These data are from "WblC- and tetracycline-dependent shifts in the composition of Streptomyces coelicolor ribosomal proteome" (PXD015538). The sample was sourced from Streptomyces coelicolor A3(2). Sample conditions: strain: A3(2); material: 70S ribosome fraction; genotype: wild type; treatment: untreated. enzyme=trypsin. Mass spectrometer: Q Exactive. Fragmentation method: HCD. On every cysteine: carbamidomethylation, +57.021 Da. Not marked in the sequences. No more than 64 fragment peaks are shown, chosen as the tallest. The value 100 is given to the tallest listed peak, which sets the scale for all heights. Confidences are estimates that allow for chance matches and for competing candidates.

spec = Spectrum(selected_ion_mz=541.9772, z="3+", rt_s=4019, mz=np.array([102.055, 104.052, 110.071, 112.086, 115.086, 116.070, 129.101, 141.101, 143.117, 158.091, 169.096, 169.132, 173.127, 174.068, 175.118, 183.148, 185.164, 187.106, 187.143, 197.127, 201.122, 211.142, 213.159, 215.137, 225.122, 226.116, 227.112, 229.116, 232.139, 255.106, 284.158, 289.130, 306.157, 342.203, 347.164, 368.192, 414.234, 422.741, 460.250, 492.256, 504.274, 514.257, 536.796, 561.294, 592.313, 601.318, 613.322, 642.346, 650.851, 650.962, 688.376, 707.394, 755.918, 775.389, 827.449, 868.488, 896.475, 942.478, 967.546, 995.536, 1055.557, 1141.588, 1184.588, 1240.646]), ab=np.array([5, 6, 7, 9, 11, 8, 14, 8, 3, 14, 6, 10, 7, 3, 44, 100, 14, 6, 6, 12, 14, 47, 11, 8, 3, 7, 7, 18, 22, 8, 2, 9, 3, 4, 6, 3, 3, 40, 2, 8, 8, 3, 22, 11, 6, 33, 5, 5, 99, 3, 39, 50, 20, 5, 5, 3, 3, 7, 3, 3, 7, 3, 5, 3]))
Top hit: LPIVELDRPVSVMR
ID confidence: 99%
Next best: none
Calculated monoisotopic mass: 1622.9178 Da | Precursor error: -4.9 ppm | Intensity explained: 77% | Bonds covered: 10 of 13 | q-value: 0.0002 | Source protein: Uncharacterized RNA methyltransferase SCO5901 (SCO5901, O54099) | Position in protein: 239-252 | Taxon: Streptomyces coelicolor | Observed mass: 1622.910 Da
Identified fragments:
102.055	immonium E
104.052	immonium M
112.086	immonium R-NH3
158.091	y1-NH3
169.096	int. VS-H2O
169.132	int. PV-CO
175.118	y1
183.148	a2
185.164	int. IV-CO
187.106	int. VS
197.127	int. PV
201.122	int. VE-CO
211.142	b2
213.159	int. IV
229.116	int. VE
284.158	int. PVS
289.130	y2-NH3
306.157	y2
422.741	y7++
492.256	y4
514.257	int. ELDR
536.796	y9++
592.313	y10-H2O++
601.318	y10++
650.851	y11++
688.376	y6
707.394	y12++
755.918	y13++
827.449	y7-NH3
942.478	y8-NH3
1055.557	y9-NH3